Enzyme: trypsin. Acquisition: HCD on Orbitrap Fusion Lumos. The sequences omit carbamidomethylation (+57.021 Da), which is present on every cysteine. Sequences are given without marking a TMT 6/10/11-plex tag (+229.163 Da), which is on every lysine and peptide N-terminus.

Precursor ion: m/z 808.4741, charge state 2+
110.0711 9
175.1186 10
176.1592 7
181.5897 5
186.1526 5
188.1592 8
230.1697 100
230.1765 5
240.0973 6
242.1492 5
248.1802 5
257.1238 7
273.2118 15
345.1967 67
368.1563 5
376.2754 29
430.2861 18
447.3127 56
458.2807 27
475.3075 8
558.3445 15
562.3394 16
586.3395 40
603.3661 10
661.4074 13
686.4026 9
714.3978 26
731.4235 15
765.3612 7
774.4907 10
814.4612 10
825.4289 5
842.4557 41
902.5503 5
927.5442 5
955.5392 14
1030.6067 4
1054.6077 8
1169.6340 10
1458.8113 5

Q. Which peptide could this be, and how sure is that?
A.
1) DLQQQLVDAK - 0.99

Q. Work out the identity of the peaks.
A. [(230.1697, "whole tag"), (242.1492, "internal LQ"), (257.1238, "internal QQ"), (345.1967, "b1"), (376.2754, "y1"), (430.2861, "a2"), (447.3127, "y2"), (458.2807, "b2"), (558.3445, "a3"), (562.3394, "y3"), (586.3395, "b3"), (661.4074, "y4"), (686.4026, "a4"), (714.3978, "b4"), (774.4907, "y5"), (814.4612, "a5"), (825.4289, "b5-NH3"), (842.4557, "b5"), (902.5503, "y6"), (927.5442, "a6"), (955.5392, "b6"), (1030.6067, "y7"), (1054.6077, "b7"), (1169.6340, "b8")]

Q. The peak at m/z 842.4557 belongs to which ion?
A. Ion: b5. m/z: 842.4557. Corresponds to the first 5 residues (DLQQQ), charge 1+.

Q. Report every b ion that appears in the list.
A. b1, b2, b3, b4, b5, b6, b7 and b8.

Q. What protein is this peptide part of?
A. Taxilin alpha (TXLNA, A0A0B8RT16), residues 332 to 341.

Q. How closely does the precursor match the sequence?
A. The calculated m/z equals 808.4746; accordingly, the error equals -0.6 ppm.